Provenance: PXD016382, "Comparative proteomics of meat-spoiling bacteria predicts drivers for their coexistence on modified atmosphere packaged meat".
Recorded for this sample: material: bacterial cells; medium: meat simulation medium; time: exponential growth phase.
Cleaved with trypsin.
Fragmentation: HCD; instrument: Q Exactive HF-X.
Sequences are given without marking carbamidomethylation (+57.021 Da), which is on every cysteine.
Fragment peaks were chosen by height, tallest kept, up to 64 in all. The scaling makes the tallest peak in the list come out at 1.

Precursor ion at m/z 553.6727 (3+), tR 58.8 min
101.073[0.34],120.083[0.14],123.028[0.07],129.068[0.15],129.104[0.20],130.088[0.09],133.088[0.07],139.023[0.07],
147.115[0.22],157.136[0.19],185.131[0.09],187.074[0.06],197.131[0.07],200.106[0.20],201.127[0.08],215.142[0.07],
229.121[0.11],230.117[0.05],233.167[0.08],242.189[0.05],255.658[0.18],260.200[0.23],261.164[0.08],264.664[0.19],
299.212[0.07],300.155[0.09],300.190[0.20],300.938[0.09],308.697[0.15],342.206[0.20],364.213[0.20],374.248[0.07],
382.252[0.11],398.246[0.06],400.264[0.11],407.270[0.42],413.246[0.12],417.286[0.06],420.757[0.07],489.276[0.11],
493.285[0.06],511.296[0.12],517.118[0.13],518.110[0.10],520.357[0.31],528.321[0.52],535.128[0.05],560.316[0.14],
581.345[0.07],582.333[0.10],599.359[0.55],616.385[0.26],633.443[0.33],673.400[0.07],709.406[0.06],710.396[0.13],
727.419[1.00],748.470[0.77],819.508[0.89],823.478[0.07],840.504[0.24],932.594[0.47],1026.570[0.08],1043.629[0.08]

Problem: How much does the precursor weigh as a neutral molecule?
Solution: Applying (m/z − 1.00728) × 3 yields 1657.996 Da.

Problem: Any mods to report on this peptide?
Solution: No, nothing to report.

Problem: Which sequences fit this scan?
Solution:
1) KGLTQAQLADLLFLK (confidence 99%)

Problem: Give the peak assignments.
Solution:
mz,ion
147.115,y1
260.200,y2
407.270,y3
520.357,y4
633.443,y5
748.470,y6
819.508,y7
932.594,y8
299.212,b3
400.264,b4
528.321,b5
264.664,b5++
599.359,b6
727.419,b7
364.213,b7++
840.504,b8
420.757,b8++
1026.570,b10
129.104,y1-H2O
130.088,y1-NH3
242.189,y2-H2O
1043.629,y9-NH3
382.252,b4-H2O
511.296,b5-NH3
255.658,b5-H2O++
581.345,b6-H2O
582.333,b6-NH3
709.406,b7-H2O
710.396,b7-NH3
823.478,b8-NH3
157.136,internal-LA-CO
185.131,internal-LA
187.074,internal-AD
197.131,internal-LT-H2O
200.106,internal-QA
201.127,internal-DL-CO
215.142,internal-LT
229.121,internal-DL
230.117,internal-TQ
233.167,internal-LF-CO
261.164,internal-LF
342.206,internal-DLL
374.248,internal-LLF
413.246,internal-LADL
489.276,internal-DLLF
101.073,imm(Q)
120.083,imm(F)

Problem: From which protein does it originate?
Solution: Helix-turn-helix domain-containing protein (RAK27_09235, A0AAW9JYX8, Carnobacterium maltaromaticum), residues 14 to 28.

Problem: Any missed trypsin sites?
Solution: Missed cleavage count: 1; located after K1.